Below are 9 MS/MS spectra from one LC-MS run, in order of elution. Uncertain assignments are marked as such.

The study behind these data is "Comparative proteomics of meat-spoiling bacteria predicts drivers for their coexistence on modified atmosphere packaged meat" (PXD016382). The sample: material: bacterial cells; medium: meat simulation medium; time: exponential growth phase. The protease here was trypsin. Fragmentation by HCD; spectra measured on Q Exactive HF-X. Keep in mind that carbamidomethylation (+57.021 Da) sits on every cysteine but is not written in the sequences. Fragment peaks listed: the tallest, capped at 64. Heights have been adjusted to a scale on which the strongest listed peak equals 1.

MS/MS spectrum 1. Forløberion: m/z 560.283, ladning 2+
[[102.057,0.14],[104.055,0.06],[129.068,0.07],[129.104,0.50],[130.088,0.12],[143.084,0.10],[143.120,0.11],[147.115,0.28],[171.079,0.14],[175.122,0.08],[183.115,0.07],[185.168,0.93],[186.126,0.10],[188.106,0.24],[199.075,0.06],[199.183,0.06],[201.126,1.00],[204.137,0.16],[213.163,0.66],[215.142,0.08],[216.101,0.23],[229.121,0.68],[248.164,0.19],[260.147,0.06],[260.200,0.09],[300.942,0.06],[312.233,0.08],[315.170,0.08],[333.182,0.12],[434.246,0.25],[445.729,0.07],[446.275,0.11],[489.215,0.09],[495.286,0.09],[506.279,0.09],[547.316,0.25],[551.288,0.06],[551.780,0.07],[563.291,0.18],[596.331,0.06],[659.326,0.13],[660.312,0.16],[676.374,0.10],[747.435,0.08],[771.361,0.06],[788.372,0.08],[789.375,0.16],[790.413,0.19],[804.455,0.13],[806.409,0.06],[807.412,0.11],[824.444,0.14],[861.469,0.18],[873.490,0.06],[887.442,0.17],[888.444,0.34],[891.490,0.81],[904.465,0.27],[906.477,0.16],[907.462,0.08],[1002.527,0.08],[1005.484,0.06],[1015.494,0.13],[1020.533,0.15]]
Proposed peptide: NTNNLEWTK [high, 99%]
Molecular formula: C48H74N14O17
Share of listed intensity explained: 25%
Observed mass: 1118.551 Da
Order not fixed by the main ion series: N1-T2
Peaks accounted for: y1-H2O+ (129.104), y1+ (147.115), y7+ (904.465), y3+ (434.246), a2+ (188.106), b2+ (216.101), y2+ (248.164), y6+ (790.413), y4+ (563.291), y7-NH3+ (887.442), imm. E (102.057), y1-NH3+ (130.088), y5+ (676.374), b2-NH3+ (199.075)

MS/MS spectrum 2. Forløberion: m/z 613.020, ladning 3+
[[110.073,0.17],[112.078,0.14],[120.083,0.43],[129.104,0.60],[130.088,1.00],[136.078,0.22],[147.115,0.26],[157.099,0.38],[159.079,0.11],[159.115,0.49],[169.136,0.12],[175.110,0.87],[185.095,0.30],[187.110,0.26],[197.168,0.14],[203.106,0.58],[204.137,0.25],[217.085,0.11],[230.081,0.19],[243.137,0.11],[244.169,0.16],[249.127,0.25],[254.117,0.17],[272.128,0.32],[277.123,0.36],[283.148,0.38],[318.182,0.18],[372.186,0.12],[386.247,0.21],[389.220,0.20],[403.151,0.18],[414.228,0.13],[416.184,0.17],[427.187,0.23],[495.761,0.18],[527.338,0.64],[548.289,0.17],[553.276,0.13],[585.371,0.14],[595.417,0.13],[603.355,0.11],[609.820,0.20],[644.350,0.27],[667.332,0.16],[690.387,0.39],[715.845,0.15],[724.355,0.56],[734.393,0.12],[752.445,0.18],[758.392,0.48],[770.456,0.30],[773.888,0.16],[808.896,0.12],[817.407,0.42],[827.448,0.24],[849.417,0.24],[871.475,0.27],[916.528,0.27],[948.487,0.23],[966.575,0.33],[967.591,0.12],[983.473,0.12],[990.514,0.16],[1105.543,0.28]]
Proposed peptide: KPATVVSSPVLNGSNPAAK [fairly high, 90%]
Molecular formula: C80H137N23O26
Share of listed intensity explained: 23%
Observed mass: 1836.038 Da
Order not fixed by the main ion series: K1-S8, P9-V10, G13-N15, P16-A18
Peaks accounted for: y1-NH3+ (130.088), y1-H2O+ (129.104), y8+ (758.392), b10+ (966.575), b8+ (770.456), y9+ (871.475), y7+ (644.350), y1+ (147.115), y4+ (386.247), b8-H2O+ (752.445)

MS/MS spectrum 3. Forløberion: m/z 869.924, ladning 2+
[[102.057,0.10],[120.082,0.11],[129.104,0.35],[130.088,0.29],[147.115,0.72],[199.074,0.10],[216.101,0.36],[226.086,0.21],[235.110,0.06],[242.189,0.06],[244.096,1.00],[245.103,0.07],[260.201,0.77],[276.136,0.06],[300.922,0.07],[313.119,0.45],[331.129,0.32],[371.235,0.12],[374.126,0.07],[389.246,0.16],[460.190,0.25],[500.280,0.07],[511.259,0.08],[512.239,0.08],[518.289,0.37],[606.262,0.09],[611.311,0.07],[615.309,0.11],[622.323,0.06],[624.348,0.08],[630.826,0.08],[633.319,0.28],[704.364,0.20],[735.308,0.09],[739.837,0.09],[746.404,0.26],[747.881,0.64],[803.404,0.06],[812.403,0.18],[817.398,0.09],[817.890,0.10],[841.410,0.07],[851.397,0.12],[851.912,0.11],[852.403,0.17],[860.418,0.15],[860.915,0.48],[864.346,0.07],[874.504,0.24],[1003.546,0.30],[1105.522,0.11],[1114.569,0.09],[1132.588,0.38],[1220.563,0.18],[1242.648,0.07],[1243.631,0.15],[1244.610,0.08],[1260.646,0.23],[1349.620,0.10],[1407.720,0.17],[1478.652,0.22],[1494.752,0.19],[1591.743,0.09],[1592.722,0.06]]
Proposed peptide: NESFQEEKLDEEIK at M+1 [high, 99%]
Molecular formula: C74H116N18O30
Share of listed intensity explained: 87%
Observed mass: 1737.833 Da (M+1 peak)
Order not fixed by the main ion series: none
Peaks accounted for: b2+ (244.096), y2+ (260.201), y1+ (147.115), y12++ (747.881), prec-NH3++ (860.915), b3-H2O+ (313.119), y9+ (1132.588), y4+ (518.289), a2+ (216.101), y1-H2O+ (129.104), b3+ (331.129), y8+ (1003.546), y1-NH3+ (130.088), y5+ (633.319), y6+ (746.404), b4-H2O+ (460.190), y7+ (874.504), y10+ (1260.646), b12+ (1478.652), b2-H2O+ (226.086), y11++ (704.364), y12+ (1494.752), y13++ (812.403), b10+ (1220.563), y11+ (1407.720), y3+ (389.246), prec-H2O++ (860.418), y10-NH3+ (1243.631), y3-H2O+ (371.235), imm. F (120.082), y5-H2O+ (615.309), b9+ (1105.522), imm. E (102.057), y9-H2O+ (1114.569), b5+ (606.262), b6+ (735.308), b13+ (1591.743), y10++ (630.826), b7+ (864.346), y4-H2O+ (500.280), internal DEE (374.126), y10-H2O+ (1242.648), internal FQ (276.136), internal SF (235.110), y2-H2O+ (242.189), y13-H2O++ (803.404)

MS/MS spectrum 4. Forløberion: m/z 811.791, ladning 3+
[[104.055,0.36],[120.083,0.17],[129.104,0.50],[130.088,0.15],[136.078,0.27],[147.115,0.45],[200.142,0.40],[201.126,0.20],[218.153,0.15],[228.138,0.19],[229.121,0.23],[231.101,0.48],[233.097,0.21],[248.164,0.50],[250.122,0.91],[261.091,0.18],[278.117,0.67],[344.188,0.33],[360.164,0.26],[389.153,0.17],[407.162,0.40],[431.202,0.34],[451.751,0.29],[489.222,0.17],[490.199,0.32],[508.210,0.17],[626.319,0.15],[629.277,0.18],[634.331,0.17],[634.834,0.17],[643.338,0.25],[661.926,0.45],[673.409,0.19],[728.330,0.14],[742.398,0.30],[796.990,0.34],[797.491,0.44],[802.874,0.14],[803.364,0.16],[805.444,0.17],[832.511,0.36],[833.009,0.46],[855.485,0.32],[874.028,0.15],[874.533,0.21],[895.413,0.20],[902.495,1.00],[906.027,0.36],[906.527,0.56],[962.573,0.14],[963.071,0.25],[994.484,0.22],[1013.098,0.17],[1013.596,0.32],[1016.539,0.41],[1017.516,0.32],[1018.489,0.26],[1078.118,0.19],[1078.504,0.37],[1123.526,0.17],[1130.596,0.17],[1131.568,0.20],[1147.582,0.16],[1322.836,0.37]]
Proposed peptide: NYETIM[Oxidation]AGNVPATGRPVLLGITK at M+2 [fairly high, 90%]
Molecular formula: C107H179N29O33S
Share of listed intensity explained: 54%
Observed mass: 2432.351 Da (M+2 peak)
Order not fixed by the main ion series: N1-Y2, G8-V10, P11-I21
Peaks accounted for: a2+ (250.122), b2+ (278.117), y18++ iso1 (906.527), y1-H2O+ (129.104), y2+ (248.164), y17++ iso1 (833.009), y13++ (661.926), y1+ (147.115), y16++ iso1 (797.491), b3+ (407.162), y13+ (1322.836), y17++ (832.511), imm. M (104.055), y18++ (906.027), y16++ (796.990), internal ETI (344.188), b4-H2O+ (490.199), y20++ iso1 (1013.596), imm. Y (136.078), y19++ iso1 (963.071), y18-CH4SO++ iso1 (874.533), y4-NH3++ (201.126), b2-NH3+ (261.091), b4+ (508.210), y20++ (1013.098), prec-NH3+++ (805.444), b3-H2O+ (389.153), y18-CH4SO++ (874.028), y1-NH3+ (130.088), y19++ (962.573)

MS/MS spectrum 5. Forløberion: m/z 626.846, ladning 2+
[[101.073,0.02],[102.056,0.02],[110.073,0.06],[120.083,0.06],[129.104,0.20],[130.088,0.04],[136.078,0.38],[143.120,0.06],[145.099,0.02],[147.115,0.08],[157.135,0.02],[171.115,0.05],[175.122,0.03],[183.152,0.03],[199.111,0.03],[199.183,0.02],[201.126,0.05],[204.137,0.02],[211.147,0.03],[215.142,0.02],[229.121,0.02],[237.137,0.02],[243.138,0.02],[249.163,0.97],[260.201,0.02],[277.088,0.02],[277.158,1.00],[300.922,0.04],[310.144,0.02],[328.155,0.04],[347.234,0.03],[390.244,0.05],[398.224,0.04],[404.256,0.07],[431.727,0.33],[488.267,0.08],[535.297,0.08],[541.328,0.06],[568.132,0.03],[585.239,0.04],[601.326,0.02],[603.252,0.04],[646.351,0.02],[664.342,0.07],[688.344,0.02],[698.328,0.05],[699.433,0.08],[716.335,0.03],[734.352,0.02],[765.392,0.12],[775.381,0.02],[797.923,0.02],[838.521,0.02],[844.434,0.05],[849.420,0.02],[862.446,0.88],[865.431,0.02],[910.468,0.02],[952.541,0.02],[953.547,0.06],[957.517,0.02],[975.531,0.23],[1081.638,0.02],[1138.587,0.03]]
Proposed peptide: LYLPTEMGSIK at M+1 [high, 99%]
Molecular formula: C57H94N12O17S
Share of listed intensity explained: 82%
Observed mass: 1251.677 Da (M+1 peak)
Order not fixed by the main ion series: none
Peaks accounted for: b2+ (277.158), a2+ (249.163), y8+ (862.446), imm. Y (136.078), y8++ (431.727), y9+ (975.531), y1-H2O+ (129.104), y7+ (765.392), y5+ (535.297), y9++ (488.267), y1+ (147.115), y6+ (664.342), y4+ (404.256), b3+ (390.244), y8-H2O+ (844.434), internal SI (201.126), internal PT-CO (171.115), internal PTEMGS (603.252), y1-NH3+ (130.088), internal PTE (328.155), y10+ (1138.587), internal LP-CO (183.152), internal PT (199.111), y3+ (347.234), internal LP (211.147), y2+ (260.201), imm. E (102.056), internal PTE-H2O (310.144), y9-H2O+ (957.517)

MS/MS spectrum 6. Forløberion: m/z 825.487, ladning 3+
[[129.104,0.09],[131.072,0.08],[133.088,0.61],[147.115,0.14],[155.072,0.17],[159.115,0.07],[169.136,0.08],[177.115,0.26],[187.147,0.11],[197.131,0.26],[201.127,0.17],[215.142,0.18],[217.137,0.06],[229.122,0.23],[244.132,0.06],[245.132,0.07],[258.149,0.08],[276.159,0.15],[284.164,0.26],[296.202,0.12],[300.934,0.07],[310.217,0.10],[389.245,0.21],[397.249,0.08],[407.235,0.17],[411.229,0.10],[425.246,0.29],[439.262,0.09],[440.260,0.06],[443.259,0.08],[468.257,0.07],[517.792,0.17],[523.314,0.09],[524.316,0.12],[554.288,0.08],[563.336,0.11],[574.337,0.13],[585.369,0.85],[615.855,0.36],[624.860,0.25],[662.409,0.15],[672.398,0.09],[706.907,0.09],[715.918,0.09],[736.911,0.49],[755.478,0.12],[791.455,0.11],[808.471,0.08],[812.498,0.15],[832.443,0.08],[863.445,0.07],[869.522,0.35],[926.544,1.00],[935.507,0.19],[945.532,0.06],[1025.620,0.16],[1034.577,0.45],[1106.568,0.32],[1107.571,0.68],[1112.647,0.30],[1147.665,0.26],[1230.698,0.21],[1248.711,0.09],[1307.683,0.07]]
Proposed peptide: VVNHLVESGVLTISVGGGGIPVIEK at M+1 [high, 99%]
Molecular formula: C111H189N29O34
Share of listed intensity explained: 61%
Observed mass: 2473.439 Da (M+1 peak)
Order not fixed by the main ion series: V1-L5, S8-G9, G19-I20, P21-V22
Peaks accounted for: y10+ (926.544), y5+ (585.369), b10+ (1034.577), b12-H2O++ (615.855), y9+ (869.522), y12+ (1112.647), b11+ (1147.665), internal PV (197.131), b12++ (624.860), internal VE (229.122), b12-H2O+ (1230.698), y3+ (389.245), b9+ (935.507), internal LT (215.142), b10++ (517.792), internal IS (201.127), y11+ (1025.620), y2+ (276.159), b6+ (662.409), y8+ (812.498), y1+ (147.115), b11++ (574.337), y7+ (755.478), b5+ (563.336), b7+ (791.455), internal LT-CO (187.147), internal IPV (310.217), b14-H2O++ (715.918), internal PVIE (439.262), b13-H2O++ (672.398), b12+ (1248.711), y1-H2O+ (129.104), y2-H2O+ (258.149), internal PV-CO (169.136), b9++ (468.257), internal SGV (244.132)

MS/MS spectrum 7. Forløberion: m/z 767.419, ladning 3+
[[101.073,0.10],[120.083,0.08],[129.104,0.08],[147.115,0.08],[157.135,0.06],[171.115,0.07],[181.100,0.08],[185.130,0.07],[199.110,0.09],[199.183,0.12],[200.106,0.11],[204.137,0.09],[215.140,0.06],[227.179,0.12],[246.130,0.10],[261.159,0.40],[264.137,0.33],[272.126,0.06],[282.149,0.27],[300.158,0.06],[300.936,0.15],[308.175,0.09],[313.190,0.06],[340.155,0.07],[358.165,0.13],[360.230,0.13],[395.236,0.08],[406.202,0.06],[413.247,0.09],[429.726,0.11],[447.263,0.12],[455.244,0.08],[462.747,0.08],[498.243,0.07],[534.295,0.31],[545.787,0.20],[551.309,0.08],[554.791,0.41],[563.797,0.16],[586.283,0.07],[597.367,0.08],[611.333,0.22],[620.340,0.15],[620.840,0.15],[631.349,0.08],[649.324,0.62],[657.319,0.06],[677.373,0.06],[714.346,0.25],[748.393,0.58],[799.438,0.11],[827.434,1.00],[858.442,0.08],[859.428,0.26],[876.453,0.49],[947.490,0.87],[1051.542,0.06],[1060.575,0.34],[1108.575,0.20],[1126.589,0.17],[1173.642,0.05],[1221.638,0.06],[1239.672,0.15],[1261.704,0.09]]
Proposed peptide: GLHFMQIPTTLLAQVDSSVGGK at M+1 [high, 99%]
Molecular formula: C102H167N27O31S
Share of listed intensity explained: 84%
Observed mass: 2299.235 Da (M+1 peak)
Order not fixed by the main ion series: G1-L2
Peaks accounted for: b7+ (827.434), y10+ (947.490), y7+ (649.324), y8+ (748.393), y9+ (876.453), b10-H2O++ (554.791), y3+ (261.159), y11+ (1060.575), y6+ (534.295), internal PTT-H2O (282.149), y9-NH3+ (859.428), b6+ (714.346), b11-H2O++ (611.333), b10-H2O+ (1108.575), b10+ (1126.589), b10++ (563.797), b11+ (1239.672), b11++ iso1 (620.840), b11++ (620.340), y4+ (360.230), y5+ (447.263), internal LL (227.179), internal LL-CO (199.183), internal AQ (200.106), y9-H2O++ (429.726), a7+ (799.438), imm. Q (101.073), y2+ (204.137), internal PT (199.110), internal IPTT (413.247), b3+ (308.175), y1-H2O+ (129.104), internal PTTLLA (597.367), y1+ (147.115), internal PT-H2O (181.100), imm. F (120.083), b4+ (455.244), b8++ (462.747), y9-H2O+ (858.442), b2+ (171.115), internal LA (185.130), b5+ (586.283), internal TL (215.140), internal PTT (300.158), internal LAQ (313.190), internal LA-CO (157.135)

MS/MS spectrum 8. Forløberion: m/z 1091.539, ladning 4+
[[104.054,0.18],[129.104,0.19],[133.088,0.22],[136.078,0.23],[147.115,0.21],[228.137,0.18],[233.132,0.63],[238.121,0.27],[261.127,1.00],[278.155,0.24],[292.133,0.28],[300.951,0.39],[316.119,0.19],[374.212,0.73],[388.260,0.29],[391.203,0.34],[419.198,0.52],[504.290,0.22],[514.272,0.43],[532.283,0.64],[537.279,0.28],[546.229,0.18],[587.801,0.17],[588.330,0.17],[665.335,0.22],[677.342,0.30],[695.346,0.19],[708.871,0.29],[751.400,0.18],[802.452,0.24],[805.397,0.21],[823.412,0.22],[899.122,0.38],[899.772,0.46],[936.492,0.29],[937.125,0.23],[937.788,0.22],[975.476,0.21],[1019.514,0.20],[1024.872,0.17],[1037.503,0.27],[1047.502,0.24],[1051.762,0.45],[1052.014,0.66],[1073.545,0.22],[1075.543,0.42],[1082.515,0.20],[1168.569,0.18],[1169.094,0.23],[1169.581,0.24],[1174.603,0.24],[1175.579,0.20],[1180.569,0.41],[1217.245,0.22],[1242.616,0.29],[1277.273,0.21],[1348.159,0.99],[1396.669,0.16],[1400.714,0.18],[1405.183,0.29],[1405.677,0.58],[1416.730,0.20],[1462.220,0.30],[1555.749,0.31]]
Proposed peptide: GTPYIYQGEEIGMLNPDFADIKDYVDIETHNAYAELQK at M+2 [medium, 75%] / GTPYIYQGEEIGMLN[Deamidated]PDFADIKDYVDIETHNAYAELQK at M+1 [very low, 15%]
Deamidation and a 13C precursor both add about 1 Da.
Observed mass: 4362.127 Da (M+2 peak)
Peaks accounted for, taking the likeliest candidate: internal PY (261.127), y23++ (1348.159), internal PYI (374.212), b5+ (532.283), internal PY-CO (233.132), b37+++ (1405.677), b4+ (419.198), b5-H2O+ (514.272), y18++ (1075.543), b31+++ (1180.569), y23+++ (899.122), a4+ (391.203), y27++ (1555.749), b6-H2O+ (677.342), y3+ (388.260), y24++ (1405.183), y12++ (708.871), y8+ (936.492), y9++ (537.279), internal YQ (292.133), b3-H2O+ (238.121), y27+++ (1037.503), y10+ (1174.603), y24+++ (937.125), imm. Y (136.078), y9+ (1073.545), a5+ (504.290), b7+ (823.412), internal PYIYQ (665.335), y1+ (147.115), b7-H2O+ (805.397), y33+++ (1277.273), y12+ (1416.730), internal GEE (316.119), y1-H2O+ (129.104), b6+ (695.346), imm. M (104.054), y20++ (1168.569), internal PDFAD (546.229), y6+ (751.400), a3+ (228.137), y10++ (587.801), y5+ (588.330), y24-NH3++ (1396.669)

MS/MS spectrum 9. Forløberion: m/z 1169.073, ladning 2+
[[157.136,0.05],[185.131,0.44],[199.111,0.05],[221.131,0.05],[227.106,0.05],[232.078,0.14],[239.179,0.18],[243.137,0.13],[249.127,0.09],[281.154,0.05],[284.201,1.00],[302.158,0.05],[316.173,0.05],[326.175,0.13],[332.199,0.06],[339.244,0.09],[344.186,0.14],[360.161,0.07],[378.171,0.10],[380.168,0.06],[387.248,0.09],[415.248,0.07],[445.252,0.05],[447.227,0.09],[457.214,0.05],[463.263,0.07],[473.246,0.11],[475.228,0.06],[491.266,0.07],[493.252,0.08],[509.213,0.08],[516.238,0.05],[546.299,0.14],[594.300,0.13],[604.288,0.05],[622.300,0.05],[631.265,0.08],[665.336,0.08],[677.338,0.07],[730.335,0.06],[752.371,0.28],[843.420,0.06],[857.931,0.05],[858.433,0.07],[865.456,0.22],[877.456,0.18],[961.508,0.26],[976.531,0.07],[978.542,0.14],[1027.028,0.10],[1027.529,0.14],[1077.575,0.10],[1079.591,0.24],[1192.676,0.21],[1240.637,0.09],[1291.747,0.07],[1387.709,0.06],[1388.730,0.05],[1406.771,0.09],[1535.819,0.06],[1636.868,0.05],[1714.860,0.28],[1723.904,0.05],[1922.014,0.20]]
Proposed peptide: IETFMPETFYTVSLMVDGQK at M+1 [fairly high, 90%]
Molecular formula: C106H162N22O33S2
Share of listed intensity explained: 31%
Observed mass: 2336.131 Da (M+1 peak)
Order not fixed by the main ion series: I1-E2, F4-M5, P6-T8, S13-L14, G18-K20
Peaks accounted for: y15+ (1714.860), y8+ (877.456), b3+ (344.186), y5+ (546.299), a5+ (594.300), b2+ (243.137), b3-H2O+ (326.175), b4-H2O+ (473.246), internal ETF (378.171), y10+ (1077.575), y11+ (1240.637), y4+ (447.227), internal ETFM (509.213), y6+ (677.338), internal ETF-H2O (360.161), y15++ iso1 (858.433), y9+ (976.531), y12+ (1387.709), internal TFM (380.168), internal PETF (475.228), y3+ (332.199), y15++ (857.931), b5+ (622.300), b5-H2O+ (604.288)